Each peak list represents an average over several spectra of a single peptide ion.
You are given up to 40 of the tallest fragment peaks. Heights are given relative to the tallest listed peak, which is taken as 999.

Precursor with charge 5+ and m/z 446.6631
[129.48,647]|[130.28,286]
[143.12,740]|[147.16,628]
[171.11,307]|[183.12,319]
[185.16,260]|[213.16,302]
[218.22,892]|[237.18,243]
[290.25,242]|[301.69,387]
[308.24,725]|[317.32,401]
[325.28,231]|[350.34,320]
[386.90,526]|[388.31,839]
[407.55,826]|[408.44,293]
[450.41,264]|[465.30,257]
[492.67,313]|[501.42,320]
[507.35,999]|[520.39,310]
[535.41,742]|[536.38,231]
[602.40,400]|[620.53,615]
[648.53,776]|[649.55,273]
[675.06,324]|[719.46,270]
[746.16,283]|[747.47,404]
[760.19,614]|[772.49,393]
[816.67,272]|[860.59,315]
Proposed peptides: {"AVHVLHDPDPARPLLPLAVAK": 0.99}
Modifications: none | Elemental formula: C103H169N29O26 | Share of listed intensity explained: 46% | Bond coverage: 11 of 20 | Order not fixed by the main ion series: A1-V2, V4-L5, H6-D7, P8-L14
Ion assignments: y1 = 147.16 | y2 = 218.22 | y3 = 317.32 | y4 = 388.31 | y5 = 501.42 | b2 = 171.11 | b3 = 308.24 | b5 = 520.39 | b7 = 772.49 | b7++ = 386.90 | b14++ = 760.19 | b14+++ = 507.35 | b15++ = 816.67 | b3-H2O = 290.25 | a2 = 143.12

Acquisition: The sample derives from Zea mays. The fragments were produced by HCD. MS2 resolution: low (0.5 m/z tolerance).